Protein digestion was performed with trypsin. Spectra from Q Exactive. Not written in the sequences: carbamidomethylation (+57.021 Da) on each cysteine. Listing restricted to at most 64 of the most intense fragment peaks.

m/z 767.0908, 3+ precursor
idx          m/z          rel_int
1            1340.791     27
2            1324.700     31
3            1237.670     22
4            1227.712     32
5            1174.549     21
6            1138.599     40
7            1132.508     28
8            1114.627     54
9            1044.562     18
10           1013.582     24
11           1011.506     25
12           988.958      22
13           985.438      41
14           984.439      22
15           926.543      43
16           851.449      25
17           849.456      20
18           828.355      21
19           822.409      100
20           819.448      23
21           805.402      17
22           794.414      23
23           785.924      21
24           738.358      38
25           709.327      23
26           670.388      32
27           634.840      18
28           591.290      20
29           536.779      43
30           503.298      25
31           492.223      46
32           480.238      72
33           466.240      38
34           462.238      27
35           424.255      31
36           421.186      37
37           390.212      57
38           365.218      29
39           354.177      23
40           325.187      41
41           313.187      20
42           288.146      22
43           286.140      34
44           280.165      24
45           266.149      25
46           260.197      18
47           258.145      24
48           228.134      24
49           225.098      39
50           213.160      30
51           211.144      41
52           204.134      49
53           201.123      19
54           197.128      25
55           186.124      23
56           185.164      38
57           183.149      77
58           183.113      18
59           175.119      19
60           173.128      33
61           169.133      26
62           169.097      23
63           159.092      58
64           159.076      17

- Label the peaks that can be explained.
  [(204.134, "y(2)"), (390.212, "y(3)"), (503.298, "y(4)"), (926.543, "y(8)"), (1013.582, "y(9)"), (1114.627, "y(10)"), (1227.712, "y(11)"), (1340.791, "y(12)"), (225.098, "b(2)"), (466.240, "b(4)"), (709.327, "b(6)"), (822.409, "b(7)"), (480.238, "b(8)(2+)"), (536.779, "b(9)(2+)"), (849.456, "b(15)(2+)"), (186.124, "y(2)-18"), (634.840, "b(11)-18(2+)"), (794.414, "a(7)"), (286.140, "int TSP"), (325.187, "int PVQ"), (424.255, "int PVQV"), (159.092, "imm W")]

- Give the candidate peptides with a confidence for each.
  HSLQENLHLITSPVQVIWGK - secure

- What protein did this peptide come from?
  acylglycerol lipase (LOC127371258, A0A8P4KHD5), residues 255 to 274; the same sequence is also encoded elsewhere (other genes: 1).